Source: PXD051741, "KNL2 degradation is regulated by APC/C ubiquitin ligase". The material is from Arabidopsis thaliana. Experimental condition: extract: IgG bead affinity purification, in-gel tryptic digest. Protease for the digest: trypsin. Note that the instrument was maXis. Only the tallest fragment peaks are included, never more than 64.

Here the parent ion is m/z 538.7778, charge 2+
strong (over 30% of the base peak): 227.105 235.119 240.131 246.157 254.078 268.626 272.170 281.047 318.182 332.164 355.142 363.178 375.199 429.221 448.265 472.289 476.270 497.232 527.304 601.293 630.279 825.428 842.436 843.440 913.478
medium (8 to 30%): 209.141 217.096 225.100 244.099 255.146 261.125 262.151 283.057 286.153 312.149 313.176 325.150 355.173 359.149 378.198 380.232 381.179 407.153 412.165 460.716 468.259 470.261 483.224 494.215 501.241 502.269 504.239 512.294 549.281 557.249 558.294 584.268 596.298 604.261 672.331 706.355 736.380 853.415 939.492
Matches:
1. [+26.0157]-HAQLPEEAR - 80%
Neutral mass: 1075.541 Da
Peak assignments:
235.12,b2
246.16,y2
363.18,b3
375.20,y3
448.27,a4
476.27,b4
504.24,y4
584.27,y5-NH3
601.29,y5
842.44,y7
913.48,y8